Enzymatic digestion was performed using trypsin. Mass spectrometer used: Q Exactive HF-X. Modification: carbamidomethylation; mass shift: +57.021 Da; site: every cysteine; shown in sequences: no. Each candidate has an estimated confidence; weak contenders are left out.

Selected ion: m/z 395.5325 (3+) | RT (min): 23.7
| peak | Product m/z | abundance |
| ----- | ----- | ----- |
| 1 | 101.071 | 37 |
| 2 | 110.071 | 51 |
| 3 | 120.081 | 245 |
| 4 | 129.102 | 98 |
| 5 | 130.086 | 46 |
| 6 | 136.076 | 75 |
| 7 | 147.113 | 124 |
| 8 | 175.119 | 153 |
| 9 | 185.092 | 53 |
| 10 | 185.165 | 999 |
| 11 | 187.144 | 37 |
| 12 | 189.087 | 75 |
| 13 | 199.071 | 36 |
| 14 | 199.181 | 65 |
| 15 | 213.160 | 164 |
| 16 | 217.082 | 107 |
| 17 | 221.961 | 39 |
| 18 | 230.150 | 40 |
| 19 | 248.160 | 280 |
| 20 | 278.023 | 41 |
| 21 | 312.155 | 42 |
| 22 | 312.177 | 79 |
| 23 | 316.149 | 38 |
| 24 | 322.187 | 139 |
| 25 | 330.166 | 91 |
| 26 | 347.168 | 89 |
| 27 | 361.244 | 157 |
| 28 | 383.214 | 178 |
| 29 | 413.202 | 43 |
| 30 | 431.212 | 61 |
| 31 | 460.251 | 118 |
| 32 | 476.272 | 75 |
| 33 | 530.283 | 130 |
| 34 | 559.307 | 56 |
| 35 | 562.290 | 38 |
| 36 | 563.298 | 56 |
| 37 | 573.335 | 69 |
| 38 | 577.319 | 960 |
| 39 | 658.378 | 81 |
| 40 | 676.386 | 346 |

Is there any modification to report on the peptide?
Negative.

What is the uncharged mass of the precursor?
1183.576 Da, i.e. (m/z − 1.00728) × 3.

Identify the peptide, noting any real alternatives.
{"DPQSNLFAHR": 0.99}

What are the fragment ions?
101.071 = imm. Q, 110.071 = imm. H, 120.081 = imm. F, 175.119 = y1, 185.092 = a2, 312.177 = y2, 322.187 = y5++, 383.214 = y3, 530.283 = y4

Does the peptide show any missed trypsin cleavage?
Zero missed sites.

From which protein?
Glutamate--tRNA ligase (gltX, P9WFV9, Mycobacterium tuberculosis), residues 262 to 271.

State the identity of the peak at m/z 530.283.
m/z 530.283 = y4; the last 4 residues (FAHR), charge 1+.